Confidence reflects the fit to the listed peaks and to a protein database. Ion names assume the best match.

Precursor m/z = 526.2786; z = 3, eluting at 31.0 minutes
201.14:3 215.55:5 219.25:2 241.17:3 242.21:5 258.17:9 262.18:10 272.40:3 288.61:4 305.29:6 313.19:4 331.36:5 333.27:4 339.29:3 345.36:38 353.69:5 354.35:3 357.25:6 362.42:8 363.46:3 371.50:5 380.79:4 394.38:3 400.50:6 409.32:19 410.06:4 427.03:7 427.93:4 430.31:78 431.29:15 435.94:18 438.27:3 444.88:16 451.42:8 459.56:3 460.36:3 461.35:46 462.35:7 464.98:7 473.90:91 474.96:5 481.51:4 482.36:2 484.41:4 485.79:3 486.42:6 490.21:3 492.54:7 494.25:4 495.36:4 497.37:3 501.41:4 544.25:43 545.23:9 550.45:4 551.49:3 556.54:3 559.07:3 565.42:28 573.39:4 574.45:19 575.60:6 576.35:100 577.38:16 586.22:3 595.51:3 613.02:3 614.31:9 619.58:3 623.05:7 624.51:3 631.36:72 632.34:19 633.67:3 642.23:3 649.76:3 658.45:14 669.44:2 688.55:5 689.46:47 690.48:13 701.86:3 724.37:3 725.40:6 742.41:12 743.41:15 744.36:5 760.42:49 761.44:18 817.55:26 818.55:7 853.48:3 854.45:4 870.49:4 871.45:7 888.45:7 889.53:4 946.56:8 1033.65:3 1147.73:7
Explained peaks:
mz,ion
262.18,y2
333.27,y3
345.36,b4++
362.42,b1
363.46,b1 iso1
380.79,y7++
409.32,b5++
430.31,y4
431.29,y4 iso1
435.94,y8-H2O++
444.88,y8++
461.35,b2
462.35,b2 iso1
473.90,b6++
501.41,y9++
544.25,y5
545.23,y5 iso1
565.42,b8-H2O++
574.45,b8++
576.35,b3
577.38,b3 iso1
631.36,y6
632.34,y6 iso1
658.45,b10++
689.46,b4
690.48,b4 iso1
742.41,y7-H2O
743.41,y7-NH3
744.36,y7-NH3 iso1
760.42,y7
761.44,y7 iso1
817.55,b5
818.55,b5 iso1
888.45,y8
889.53,y8 iso1
946.56,b6
1033.65,b7
1147.73,b8
Top hit: (+304.21)-GVDLQESNPASR (0.99)
Bonds covered: 10 of 11
Precursor neutral mass: 1575.814 Da
Order not fixed by the main ion series: S11-R12

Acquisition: The specimen is from Rattus rattus. Recorded for this sample: material: INS-1E insulinoma cells; strain: INS-1E. Proteolysis: trypsin. Instrument used: LTQ Orbitrap Velos. Fragmentation used: CID. Expect fragment mass errors of up to 0.5 m/z.